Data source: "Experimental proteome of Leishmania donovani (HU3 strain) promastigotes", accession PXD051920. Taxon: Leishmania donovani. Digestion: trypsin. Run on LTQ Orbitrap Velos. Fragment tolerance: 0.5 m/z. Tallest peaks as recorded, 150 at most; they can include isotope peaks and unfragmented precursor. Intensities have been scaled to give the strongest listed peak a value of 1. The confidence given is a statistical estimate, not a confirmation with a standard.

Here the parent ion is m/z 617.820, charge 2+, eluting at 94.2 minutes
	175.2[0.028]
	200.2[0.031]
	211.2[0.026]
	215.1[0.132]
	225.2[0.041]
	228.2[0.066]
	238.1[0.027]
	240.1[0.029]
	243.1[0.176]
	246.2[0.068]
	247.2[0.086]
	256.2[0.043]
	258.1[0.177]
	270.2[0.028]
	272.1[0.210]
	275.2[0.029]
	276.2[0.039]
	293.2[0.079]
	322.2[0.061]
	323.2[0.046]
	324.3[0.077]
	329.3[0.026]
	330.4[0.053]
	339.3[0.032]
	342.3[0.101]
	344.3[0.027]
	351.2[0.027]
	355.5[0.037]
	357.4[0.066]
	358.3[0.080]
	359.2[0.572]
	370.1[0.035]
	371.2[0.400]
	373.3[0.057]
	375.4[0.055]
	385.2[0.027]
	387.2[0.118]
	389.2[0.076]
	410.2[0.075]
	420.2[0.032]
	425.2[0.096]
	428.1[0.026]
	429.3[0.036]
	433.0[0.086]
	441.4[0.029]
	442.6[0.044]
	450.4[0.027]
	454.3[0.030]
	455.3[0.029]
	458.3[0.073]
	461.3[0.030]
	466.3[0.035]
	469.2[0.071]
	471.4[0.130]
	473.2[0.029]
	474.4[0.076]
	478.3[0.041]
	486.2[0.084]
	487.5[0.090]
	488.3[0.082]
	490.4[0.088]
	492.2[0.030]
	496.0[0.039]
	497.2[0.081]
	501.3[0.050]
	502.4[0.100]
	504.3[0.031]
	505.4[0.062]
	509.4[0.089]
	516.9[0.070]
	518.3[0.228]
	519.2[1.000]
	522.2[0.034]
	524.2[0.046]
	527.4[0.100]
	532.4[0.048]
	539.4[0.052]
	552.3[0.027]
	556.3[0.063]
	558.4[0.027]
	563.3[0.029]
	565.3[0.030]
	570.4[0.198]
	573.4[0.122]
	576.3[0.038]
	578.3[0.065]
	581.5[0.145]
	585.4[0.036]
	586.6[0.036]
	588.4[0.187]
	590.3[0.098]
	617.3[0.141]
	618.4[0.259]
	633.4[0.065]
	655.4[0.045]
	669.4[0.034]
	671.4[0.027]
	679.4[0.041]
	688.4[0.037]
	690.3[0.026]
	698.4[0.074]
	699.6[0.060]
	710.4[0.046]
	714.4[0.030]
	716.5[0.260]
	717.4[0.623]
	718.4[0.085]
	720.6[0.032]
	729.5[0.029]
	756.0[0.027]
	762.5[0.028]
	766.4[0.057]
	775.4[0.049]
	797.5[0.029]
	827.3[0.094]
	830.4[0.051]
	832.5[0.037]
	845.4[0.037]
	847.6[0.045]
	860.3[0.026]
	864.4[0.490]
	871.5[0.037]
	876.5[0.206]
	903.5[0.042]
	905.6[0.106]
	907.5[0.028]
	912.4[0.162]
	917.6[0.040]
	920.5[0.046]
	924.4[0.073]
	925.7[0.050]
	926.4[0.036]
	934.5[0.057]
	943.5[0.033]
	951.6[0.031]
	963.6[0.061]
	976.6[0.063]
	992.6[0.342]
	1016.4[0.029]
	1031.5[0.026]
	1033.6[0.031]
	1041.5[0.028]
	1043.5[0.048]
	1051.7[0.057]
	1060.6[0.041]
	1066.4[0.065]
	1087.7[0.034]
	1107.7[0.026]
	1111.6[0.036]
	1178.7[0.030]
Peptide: LEQFVVC[+57.0215]SPR
Posterior probability: 99%
Could also be: none in contention
Mods: carbamidomethylation on C7
Molecular formula: C54H87N15O16S
Intensity explained: 42%
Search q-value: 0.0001
Source protein: serine--tRNA ligase (CGC20_30630, A0A3S5H6H8)
Residues: 317-326
Species: Leishmania donovani
Residues the ladder does not order: L1-E2
Peaks accounted for:
mz,ion
175.2,y1
272.1,y2
359.2,y3
519.2,y4
717.4,y6
864.4,y7
433.0,y7 2+
992.6,y8
243.1,b2
371.2,b3
518.3,b4
716.5,b6
876.5,b7
1060.6,b9
342.3,y3-NH3
225.2,b2-H2O
698.4,b6-H2O
1043.5,b9-NH3
215.1,a2
490.4,a4
718.4,y6 isotope